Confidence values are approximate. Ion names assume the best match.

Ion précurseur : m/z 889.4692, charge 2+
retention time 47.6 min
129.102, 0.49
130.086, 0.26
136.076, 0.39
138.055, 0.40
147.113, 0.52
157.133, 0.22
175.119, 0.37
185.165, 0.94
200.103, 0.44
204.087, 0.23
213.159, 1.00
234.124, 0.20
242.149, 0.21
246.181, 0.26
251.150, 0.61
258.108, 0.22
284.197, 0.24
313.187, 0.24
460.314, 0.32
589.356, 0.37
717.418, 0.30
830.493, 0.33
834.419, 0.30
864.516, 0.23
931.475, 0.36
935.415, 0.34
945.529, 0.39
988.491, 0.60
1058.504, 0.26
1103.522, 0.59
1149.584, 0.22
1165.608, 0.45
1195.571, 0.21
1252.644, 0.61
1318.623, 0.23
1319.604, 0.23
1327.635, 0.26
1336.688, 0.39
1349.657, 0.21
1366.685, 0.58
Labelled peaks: 147.113 y1 +K; 246.181 y2 +V; 460.314 y4 +TL; 589.356 y5 +E; 717.418 y6 +Q; 830.493 y7 +L; 945.529 y8 +D; 1165.608 y10 +GY; 1252.644 y11 +S; 1366.685 y12 +N; 213.159 b2 +VL; 284.197 b3 +A; 1318.623 b12; 129.102 y1-H2O; 130.086 y1-NH3; 1349.657 y12-NH3; 185.165 a2; 200.103 int AQ; 242.149 int LQ; 258.108 int QE; 313.187 int LAQ; 136.076 immonium Y
Ranked matches:
  VLAQNSGYDLQETLVK | 99%
Monoisotopic mass: 1776.9258 Da
Precursor error: -1.1 ppm
Share of listed intensity explained: 60%
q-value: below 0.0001

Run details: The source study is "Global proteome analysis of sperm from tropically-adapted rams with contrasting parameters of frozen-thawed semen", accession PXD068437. Organism: Ovis aries. The sample: strain: hair sheep. Digestion was done with trypsin. Acquisition was done on Q Exactive Plus.